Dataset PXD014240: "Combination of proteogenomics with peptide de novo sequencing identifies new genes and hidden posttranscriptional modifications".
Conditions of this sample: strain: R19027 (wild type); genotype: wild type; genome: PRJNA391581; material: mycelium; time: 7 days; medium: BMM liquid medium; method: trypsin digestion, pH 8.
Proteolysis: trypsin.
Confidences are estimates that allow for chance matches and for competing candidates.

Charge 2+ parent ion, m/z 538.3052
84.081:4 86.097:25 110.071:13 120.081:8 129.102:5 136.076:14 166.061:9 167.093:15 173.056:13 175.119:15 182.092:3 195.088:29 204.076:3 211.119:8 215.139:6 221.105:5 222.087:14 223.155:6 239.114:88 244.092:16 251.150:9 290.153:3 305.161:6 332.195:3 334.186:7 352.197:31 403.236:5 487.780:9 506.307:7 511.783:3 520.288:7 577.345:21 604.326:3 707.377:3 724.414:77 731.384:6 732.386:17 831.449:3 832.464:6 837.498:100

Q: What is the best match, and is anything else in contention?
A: THLFAAIFR - 0.99

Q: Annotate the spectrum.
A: y1 = 175.119; y4 = 506.307; y5 = 577.345; y6 = 724.414; y7 = 837.498; y8^2 = 487.780; b2 = 239.114; b3 = 352.197; y2-NH3 = 305.161; b2-H2O = 221.105; b3-H2O = 334.186; a2 = 211.119; internal HL-CO = 223.155; internal HL = 251.150; internal LFA = 332.195; internal LFAA = 403.236; imm(L/I) = 86.097; imm(H) = 110.071; imm(F) = 120.081

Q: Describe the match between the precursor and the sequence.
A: Since the calculated m/z is 538.3060, the error works out to -1.5 ppm.

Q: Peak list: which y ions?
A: y1, y4, y5, y6, y7 and y8.

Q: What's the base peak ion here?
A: m/z 837.498 represents y7, namely the last 7 residues (LFAAIFR), charge 1+.

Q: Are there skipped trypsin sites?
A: No, none.